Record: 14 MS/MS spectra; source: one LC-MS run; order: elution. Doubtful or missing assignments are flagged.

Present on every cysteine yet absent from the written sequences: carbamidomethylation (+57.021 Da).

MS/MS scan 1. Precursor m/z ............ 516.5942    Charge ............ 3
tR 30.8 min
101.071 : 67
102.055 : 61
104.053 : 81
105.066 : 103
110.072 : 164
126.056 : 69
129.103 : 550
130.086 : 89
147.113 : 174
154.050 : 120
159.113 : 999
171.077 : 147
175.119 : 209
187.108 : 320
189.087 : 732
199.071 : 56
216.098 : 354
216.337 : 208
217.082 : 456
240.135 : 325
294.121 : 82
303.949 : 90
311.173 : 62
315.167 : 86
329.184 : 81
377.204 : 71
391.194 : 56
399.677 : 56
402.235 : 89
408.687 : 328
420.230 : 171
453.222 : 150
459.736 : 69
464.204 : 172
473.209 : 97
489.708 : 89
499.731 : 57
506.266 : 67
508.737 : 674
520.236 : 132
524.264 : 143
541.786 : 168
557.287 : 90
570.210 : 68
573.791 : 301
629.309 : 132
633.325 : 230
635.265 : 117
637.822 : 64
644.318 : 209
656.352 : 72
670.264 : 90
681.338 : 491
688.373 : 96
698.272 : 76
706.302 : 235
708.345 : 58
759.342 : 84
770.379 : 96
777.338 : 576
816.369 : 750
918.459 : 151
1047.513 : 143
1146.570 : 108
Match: SVSQVETEGAKQER (99%)
Chemical formula: C62H106N20O26
Protein: GRIP and coiled-coil domain-containing protein 2 (Gcc2, Q8CHG3)
Matched peaks:
m/z 175.12: y1 +R
m/z 688.37: y6
m/z 918.46: y8 +TE
m/z 459.74: y8++
m/z 1047.51: y9 +E
m/z 524.26: y9++
m/z 1146.57: y10 +V
m/z 573.79: y10++
m/z 637.82: y11++ +Q
m/z 681.34: y12++ +S
m/z 187.11: b2 +SV
m/z 629.31: y11-NH3++
m/z 159.11: a2
m/z 315.17: int. VSQ
m/z 101.07: imm. Q
m/z 102.06: imm. E
Apparently also in the isolation window: SGHQCQPWALQHPHSHR (4+, m/z 516.49): b5 570.21, y5 633.33, b6 698.27, y6 770.38

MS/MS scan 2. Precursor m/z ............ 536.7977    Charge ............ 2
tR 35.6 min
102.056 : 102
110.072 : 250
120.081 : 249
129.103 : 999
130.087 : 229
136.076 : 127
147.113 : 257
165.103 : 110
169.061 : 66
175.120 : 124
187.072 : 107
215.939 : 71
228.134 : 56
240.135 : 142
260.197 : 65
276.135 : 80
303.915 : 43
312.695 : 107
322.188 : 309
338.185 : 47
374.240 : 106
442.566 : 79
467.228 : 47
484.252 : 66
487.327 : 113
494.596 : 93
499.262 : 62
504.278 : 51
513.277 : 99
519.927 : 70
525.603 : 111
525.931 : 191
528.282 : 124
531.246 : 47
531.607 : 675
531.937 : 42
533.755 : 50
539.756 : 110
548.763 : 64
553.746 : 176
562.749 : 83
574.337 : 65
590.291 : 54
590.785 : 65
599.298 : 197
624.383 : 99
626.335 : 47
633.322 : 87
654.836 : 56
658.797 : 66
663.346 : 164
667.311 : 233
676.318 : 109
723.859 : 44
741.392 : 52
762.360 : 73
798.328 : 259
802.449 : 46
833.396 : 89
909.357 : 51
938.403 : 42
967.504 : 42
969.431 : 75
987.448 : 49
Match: NRIDIANTR (60%); alternatively M[Oxidation]KPAPGTGGLK (10%)
More than one sequence is compatible with the scan.
Matched peaks (first sequence):
m/z 175.12: y1 +R
m/z 574.34: y5
m/z 802.45: y7 +ID
m/z 499.26: b4
m/z 528.28: precursor-NH3++

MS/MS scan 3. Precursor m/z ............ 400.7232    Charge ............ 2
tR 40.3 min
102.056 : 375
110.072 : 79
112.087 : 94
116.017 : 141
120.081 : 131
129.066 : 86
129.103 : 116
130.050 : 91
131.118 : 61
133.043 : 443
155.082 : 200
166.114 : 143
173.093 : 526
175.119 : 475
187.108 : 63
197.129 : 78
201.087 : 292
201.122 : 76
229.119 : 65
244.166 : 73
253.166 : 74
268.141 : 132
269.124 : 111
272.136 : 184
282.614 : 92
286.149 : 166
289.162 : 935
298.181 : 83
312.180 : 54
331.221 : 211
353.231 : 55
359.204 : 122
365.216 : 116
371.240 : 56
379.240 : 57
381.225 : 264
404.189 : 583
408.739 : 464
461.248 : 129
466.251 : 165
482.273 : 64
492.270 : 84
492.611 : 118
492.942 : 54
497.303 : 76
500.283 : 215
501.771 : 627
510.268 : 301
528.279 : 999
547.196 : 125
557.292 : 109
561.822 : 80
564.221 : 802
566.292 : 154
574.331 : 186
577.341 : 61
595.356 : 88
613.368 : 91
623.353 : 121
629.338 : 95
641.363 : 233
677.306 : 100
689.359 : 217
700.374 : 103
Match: TAAPERR (85%)
Chemical formula: C32H57N13O11
Protein: Ladinin-1 (Lad1, P57016)
Matched peaks:
m/z 175.12: y1 +R
m/z 331.22: y2 +R
m/z 173.09: b2 +TA
m/z 155.08: b2-H2O
m/z 102.06: imm. E
m/z 112.09: imm. R-NH3

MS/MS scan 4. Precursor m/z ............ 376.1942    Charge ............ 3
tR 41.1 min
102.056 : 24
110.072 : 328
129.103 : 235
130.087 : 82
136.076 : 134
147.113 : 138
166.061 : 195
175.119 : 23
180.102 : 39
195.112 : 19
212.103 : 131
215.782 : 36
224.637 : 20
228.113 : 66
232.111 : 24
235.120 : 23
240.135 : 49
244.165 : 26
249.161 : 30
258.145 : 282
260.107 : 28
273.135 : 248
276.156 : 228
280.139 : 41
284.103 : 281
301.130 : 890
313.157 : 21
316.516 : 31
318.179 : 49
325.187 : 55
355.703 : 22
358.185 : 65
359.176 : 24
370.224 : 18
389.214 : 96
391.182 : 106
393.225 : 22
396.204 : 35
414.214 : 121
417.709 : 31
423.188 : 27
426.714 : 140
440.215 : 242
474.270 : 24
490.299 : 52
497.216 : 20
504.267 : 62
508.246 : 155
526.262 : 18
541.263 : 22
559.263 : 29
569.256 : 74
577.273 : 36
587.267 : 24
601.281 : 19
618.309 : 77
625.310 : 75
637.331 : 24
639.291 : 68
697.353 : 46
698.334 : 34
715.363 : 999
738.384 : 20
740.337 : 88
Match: AAHLMDVAGNK (90%)
Chemical formula: C47H79N15O15S
Matched peaks:
m/z 147.11: y1 +K
m/z 318.18: y3 +GN
m/z 389.21: y4 +A
m/z 195.11: y4++
m/z 280.14: b3 +AAH
m/z 393.23: b4 +L
m/z 639.29: b6 +MD
m/z 129.10: y1-H2O
m/z 130.09: y1-NH3
m/z 396.20: b8-H2O++
m/z 110.07: imm. H

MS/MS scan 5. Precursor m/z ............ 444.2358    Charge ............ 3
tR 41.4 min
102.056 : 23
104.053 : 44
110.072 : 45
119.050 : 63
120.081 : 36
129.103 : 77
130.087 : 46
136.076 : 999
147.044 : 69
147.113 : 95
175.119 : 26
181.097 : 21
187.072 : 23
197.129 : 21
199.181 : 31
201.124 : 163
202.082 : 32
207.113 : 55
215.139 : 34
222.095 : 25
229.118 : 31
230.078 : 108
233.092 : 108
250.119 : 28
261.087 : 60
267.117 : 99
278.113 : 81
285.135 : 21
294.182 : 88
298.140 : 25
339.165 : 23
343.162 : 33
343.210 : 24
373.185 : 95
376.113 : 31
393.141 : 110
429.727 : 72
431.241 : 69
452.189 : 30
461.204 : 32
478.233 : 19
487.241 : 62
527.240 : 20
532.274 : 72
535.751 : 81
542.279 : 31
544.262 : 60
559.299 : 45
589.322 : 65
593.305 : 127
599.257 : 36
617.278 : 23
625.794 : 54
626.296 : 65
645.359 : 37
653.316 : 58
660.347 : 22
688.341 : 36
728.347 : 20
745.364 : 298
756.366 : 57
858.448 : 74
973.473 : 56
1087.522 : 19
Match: NSKNQGIEEALK (90%)
Chemical formula: C55H95N17O21
Protein: Vinculin (Vcl, Q64727)
Matched peaks:
m/z 147.11: y1 +K
m/z 589.32: y5
m/z 202.08: b2 +NS
m/z 129.10: y1-H2O
m/z 130.09: y1-NH3
m/z 102.06: imm. E

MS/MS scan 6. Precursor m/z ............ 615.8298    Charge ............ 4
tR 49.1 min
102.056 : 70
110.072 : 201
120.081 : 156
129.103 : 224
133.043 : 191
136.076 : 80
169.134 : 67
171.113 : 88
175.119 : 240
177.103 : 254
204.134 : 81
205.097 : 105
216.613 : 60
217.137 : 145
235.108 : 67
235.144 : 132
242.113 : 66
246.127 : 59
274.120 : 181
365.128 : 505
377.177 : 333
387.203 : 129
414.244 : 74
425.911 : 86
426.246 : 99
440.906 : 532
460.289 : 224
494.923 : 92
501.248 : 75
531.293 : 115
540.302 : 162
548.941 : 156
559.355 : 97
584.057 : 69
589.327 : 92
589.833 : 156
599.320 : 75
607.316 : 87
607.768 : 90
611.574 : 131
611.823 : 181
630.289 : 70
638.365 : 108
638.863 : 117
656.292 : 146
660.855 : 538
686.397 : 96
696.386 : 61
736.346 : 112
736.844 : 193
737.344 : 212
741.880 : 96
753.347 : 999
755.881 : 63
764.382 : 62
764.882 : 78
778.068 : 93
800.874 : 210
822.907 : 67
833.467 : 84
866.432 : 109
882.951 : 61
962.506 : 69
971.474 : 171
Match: KPVKDFASCHLAQAPNHVVVSR (90%)
Chemical formula: C108H174N34O30S
Matched peaks:
m/z 175.12: y1 +R
m/z 460.29: y4 +VVS
m/z 559.36: y5 +V
m/z 589.33: y11++
m/z 778.07: y21+++
m/z 741.88: b13++
m/z 494.92: b13+++
m/z 882.95: b16++ +APN
m/z 611.57: precursor-NH3++++
m/z 110.07: imm. H
m/z 120.08: imm. F
m/z 133.04: imm. C(cam)
m/z 611.82: precursor-NH3++++ iso1
Apparently also in the isolation window: GFCLPPHCSR (2+, m/z 615.78): b2 205.10, b3 365.13, y5 656.29, y6 753.35, y7 866.43

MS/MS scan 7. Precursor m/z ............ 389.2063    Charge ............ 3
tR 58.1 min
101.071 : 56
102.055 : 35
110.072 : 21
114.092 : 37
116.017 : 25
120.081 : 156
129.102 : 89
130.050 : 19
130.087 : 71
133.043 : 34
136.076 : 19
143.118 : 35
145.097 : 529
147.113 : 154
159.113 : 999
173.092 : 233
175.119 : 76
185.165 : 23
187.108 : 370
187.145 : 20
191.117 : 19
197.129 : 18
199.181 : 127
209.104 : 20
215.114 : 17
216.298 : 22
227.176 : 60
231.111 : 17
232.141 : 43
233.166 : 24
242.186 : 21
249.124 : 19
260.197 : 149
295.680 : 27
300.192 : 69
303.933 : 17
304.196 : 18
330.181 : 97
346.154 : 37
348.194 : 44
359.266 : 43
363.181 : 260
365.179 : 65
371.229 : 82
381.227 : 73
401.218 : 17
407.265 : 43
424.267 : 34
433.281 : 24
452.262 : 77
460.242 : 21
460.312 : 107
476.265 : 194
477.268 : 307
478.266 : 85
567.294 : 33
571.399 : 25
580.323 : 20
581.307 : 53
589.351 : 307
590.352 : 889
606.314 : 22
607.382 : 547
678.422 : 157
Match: ELRAECFIK (90%)
Chemical formula: C51H84N14O15S
Protein: DnaJ homolog subfamily C member 3 (Dnajc3, Q91YW3)
Matched peaks:
m/z 147.11: y1 +K
m/z 260.20: y2 +I
m/z 407.27: y3 +F
m/z 567.29: y4 +C
m/z 129.10: y1-H2O
m/z 130.09: y1-NH3
m/z 242.19: y2-H2O
m/z 381.23: b3-H2O
m/z 191.12: b3-H2O++
m/z 452.26: b4-H2O
m/z 581.31: b5-H2O
m/z 102.06: a1
m/z 120.08: imm. F
m/z 133.04: imm. C(cam)

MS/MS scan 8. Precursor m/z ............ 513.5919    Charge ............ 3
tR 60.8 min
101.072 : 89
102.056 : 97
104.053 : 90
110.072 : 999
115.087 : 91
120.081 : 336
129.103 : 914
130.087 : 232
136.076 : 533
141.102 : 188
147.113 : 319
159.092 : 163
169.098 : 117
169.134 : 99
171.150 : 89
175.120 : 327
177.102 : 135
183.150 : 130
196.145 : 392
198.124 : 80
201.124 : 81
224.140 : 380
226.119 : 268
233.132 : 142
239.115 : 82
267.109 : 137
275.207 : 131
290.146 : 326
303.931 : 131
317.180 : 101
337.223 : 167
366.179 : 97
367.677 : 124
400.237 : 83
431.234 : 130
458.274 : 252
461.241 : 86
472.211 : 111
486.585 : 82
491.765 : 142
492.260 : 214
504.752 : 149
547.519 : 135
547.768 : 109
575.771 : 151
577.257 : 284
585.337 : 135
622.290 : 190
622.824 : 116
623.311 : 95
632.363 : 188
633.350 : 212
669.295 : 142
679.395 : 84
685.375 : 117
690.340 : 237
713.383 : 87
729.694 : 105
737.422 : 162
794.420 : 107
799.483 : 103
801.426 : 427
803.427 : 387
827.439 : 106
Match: M[Oxidation]IKPFFHSLCDK (90%)
Chemical formula: C70H107N17O18S2
Protein: Thioredoxin (Txn, P10639)
Matched peaks:
m/z 147.11: y1 +K
m/z 622.29: y5
m/z 575.77: y9++
m/z 633.35: b5
m/z 317.18: b5++
m/z 129.10: y1-H2O
m/z 130.09: y1-NH3
m/z 233.13: a2
m/z 492.26: precursor-CH4SO+++
m/z 104.05: imm. M
m/z 110.07: imm. H
m/z 120.08: imm. F

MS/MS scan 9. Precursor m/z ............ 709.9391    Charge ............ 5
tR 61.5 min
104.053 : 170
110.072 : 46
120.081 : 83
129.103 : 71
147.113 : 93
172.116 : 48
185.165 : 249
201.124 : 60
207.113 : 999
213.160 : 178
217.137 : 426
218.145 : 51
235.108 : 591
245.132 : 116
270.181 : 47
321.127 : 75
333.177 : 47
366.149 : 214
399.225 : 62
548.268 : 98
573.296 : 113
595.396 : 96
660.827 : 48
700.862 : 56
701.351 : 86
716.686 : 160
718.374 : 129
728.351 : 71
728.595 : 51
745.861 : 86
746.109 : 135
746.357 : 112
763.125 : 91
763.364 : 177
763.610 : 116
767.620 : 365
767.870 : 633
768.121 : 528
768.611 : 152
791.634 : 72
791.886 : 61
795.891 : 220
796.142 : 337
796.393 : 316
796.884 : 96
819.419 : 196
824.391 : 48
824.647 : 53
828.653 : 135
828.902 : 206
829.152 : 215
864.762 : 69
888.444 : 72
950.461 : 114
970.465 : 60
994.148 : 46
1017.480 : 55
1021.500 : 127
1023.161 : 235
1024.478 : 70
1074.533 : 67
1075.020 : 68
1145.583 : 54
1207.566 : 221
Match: SFMISADMAHAVHPNYSDKHEENHRPLFHK (90%)
Chemical formula: C156H229N47O45S2
Matched peaks:
m/z 147.11: y1 +K
m/z 1074.53: y17++
m/z 716.69: y17+++
m/z 864.76: y21+++
m/z 888.44: y22+++ +A
m/z 970.47: y24+++ +DM
m/z 994.15: y25+++ +A
m/z 1023.16: y26+++ +S
m/z 235.11: b2 +SF
m/z 366.15: b3 +M
m/z 129.10: y1-H2O
m/z 1017.48: y16-NH3++
m/z 207.11: a2
m/z 104.05: imm. M
m/z 110.07: imm. H
m/z 120.08: imm. F

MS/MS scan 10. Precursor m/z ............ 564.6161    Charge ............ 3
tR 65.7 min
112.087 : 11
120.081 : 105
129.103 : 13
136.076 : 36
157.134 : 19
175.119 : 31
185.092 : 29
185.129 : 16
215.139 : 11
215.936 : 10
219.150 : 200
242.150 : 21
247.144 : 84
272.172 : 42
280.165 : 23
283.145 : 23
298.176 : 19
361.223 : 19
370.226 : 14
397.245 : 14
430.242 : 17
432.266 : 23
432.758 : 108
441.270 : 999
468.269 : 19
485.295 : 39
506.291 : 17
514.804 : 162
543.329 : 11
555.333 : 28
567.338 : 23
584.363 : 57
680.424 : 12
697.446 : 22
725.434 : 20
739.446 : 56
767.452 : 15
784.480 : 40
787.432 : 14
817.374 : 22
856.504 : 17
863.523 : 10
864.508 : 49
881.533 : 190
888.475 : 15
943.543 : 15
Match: ACFVHTGVYNLGTPR (90%)
Chemical formula: C75H114N22O21S
Protein: Trafficking protein particle complex 8 (Trappc8, A0A286YCX6)
Matched peaks:
m/z 175.12: y1 +R
m/z 272.17: y2 +P
m/z 430.24: y4 +GT
m/z 543.33: y5 +L
m/z 112.09: imm. R-NH3
m/z 120.08: imm. F
m/z 136.08: imm. Y

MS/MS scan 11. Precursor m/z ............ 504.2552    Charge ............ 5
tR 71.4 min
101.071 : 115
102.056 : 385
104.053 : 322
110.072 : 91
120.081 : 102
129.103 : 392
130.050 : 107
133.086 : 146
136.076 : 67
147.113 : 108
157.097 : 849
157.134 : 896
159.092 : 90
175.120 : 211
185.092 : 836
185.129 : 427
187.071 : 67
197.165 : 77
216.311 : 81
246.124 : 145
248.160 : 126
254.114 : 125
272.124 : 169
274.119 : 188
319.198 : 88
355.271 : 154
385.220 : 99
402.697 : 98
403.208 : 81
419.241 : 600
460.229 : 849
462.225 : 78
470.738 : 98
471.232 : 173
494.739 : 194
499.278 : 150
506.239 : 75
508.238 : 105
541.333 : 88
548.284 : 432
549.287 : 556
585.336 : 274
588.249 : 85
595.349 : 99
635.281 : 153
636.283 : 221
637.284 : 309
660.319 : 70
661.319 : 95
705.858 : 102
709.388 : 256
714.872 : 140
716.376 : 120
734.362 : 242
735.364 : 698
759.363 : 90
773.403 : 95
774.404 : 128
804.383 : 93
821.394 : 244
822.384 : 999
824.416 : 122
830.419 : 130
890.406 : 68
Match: KLLEGEESRLESGMQNMSIHTK (90%)
Chemical formula: C104H177N31O37S2
Protein: Keratin, type II cytoskeletal 8 (Krt8, P11679)
Matched peaks:
m/z 147.11: y1 +K
m/z 248.16: y2 +T
m/z 385.22: y3 +H
m/z 585.34: y5 +SI
m/z 716.38: y6 +M
m/z 830.42: y7 +N
m/z 759.36: y20+++
m/z 355.27: b3 +KLL
m/z 541.33: b5 +EG
m/z 714.87: b13++
m/z 129.10: y1-H2O
m/z 470.74: y8-H2O++
m/z 471.23: y8-NH3++
m/z 705.86: b13-H2O++
m/z 101.07: imm. Q
m/z 102.06: imm. E
m/z 104.05: imm. M
m/z 110.07: imm. H
Apparently also in the isolation window: SPSWEPFR (2+, m/z 503.24): y1 175.12, b2 185.09, b3 272.12, y3 419.24, y4 548.28, y5 734.36, y6 821.39

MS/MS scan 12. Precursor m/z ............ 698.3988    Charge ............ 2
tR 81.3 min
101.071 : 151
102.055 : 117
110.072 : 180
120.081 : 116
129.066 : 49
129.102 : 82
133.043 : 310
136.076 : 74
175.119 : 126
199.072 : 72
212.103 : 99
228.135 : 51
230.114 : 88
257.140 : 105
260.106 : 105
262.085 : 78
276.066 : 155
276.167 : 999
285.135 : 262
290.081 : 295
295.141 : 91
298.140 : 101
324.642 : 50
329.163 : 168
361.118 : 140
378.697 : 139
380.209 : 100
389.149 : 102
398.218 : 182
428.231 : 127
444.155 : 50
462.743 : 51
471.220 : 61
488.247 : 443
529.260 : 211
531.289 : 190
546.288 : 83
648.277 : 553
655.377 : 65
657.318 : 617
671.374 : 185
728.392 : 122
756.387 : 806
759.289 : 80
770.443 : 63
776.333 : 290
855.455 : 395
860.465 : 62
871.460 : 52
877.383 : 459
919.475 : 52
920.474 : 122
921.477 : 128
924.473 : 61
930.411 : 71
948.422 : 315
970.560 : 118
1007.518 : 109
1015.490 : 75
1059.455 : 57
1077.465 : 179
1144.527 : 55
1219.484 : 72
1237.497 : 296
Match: NPTISLVPEQIGK (75%)
Matched peaks:
m/z 671.37: y6
m/z 770.44: y7 +V
m/z 970.56: y9 +SL
m/z 212.10: b2 +NP
m/z 129.10: y1-H2O
m/z 295.14: b3-H2O
m/z 101.07: imm. Q
m/z 102.06: imm. E
Apparently also in the isolation window: HFIMQVVCEATQCPDTR (3+, m/z 697.99): y1 175.12, y2 276.17, b2 285.14, b3 398.22, y4 488.25, b4 529.26, y5 648.28, b5 657.32, b6 756.39, y6 776.33, b7 855.46, y7 877.38, y8 948.42, b8 1015.49, y9 1077.47, b9 1144.53, y10 1237.50

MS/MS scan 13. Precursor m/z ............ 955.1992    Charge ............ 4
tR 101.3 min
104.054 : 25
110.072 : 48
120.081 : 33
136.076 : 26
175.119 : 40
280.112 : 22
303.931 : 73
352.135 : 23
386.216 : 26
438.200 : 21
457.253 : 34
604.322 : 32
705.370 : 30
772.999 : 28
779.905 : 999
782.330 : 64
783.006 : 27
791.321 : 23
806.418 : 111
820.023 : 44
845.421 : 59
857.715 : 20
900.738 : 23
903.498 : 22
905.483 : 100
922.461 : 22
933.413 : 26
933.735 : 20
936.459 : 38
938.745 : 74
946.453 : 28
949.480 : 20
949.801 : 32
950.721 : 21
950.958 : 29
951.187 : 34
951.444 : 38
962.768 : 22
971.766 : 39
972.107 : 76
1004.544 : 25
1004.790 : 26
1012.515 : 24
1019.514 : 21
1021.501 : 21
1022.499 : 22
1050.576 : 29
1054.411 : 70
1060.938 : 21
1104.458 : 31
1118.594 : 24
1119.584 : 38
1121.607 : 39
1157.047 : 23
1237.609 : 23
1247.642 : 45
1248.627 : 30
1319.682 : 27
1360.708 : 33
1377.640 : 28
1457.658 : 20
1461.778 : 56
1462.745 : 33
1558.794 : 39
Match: CFICDSRDPYHETLNPDSHLIENVVTTFAPNR (99%)
Chemical formula: C165H249N47O54S2
Protein: Laminin subunit beta-1 (Lamb1, P02469)
Matched peaks:
m/z 175.12: y1 +R
m/z 386.22: y3 +PN
m/z 457.25: y4 +A
m/z 604.32: y5 +F
m/z 705.37: y6 +T
m/z 806.42: y7 +T
m/z 905.48: y8 +V
m/z 1004.54: y9 +V
m/z 1118.59: y10 +N
m/z 1247.64: y11 +E
m/z 1360.71: y12 +I
m/z 1012.52: y18++
m/z 1119.58: y20++ +TL
m/z 1054.41: b8
m/z 1060.94: b17++
m/z 1104.46: b18++ +S
m/z 782.33: b19+++ +H
m/z 820.02: b20+++ +L
m/z 857.72: b21+++ +I
m/z 900.74: b22+++ +E
m/z 938.75: b23+++ +N
m/z 971.77: b24+++ +V
m/z 1004.79: b25+++ +V
m/z 280.11: a2
m/z 950.96: precursor-NH3++++
m/z 110.07: imm. H
m/z 120.08: imm. F
m/z 136.08: imm. Y
m/z 972.11: b24+++ iso1

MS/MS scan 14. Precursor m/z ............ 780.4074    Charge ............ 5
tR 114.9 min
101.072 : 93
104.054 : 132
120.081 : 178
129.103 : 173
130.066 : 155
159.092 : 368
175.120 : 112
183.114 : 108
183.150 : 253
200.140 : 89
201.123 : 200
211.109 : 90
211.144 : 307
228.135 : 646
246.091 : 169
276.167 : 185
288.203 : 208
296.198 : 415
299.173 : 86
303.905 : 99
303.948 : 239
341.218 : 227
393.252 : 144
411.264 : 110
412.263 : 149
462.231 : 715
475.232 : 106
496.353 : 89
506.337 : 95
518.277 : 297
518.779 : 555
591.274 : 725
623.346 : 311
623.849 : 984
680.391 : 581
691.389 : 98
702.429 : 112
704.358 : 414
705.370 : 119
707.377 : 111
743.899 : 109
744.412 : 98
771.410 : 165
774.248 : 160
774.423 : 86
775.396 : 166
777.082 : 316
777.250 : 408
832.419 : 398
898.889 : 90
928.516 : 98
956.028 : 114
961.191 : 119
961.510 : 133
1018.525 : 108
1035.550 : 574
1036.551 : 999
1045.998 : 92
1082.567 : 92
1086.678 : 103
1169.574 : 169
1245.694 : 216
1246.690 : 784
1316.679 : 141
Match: LNLAFIANLFNKYPALHKPENQDIDWGALEGETR (90%)
Chemical formula: C178H269N47O52
Protein: Plastin-2 (Lcp1, Q61233)
Matched peaks:
m/z 175.12: y1 +R
m/z 276.17: y2 +T
m/z 462.23: y4 +GE
m/z 591.27: y5 +E
m/z 704.36: y6 +L
m/z 775.40: y7 +A
m/z 832.42: y8 +G
m/z 228.14: b2 +LN
m/z 341.22: b3 +L
m/z 680.39: b12++
m/z 211.11: b2-NH3
m/z 200.14: a2
m/z 299.17: int. NLA
m/z 101.07: imm. Q
m/z 120.08: imm. F
m/z 159.09: imm. W

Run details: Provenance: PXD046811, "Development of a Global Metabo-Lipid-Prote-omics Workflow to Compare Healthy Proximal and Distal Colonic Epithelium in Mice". Material from Mus musculus was analysed. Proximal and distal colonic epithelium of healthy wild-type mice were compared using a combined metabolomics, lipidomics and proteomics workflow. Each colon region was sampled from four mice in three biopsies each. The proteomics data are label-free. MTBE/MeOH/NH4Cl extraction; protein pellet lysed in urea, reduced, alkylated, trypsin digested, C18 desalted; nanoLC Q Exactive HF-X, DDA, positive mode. The sample: genotype: wild type; health: healthy. Proteins were digested with trypsin. Instrument: Q Exactive HF-X (fragmentation by HCD).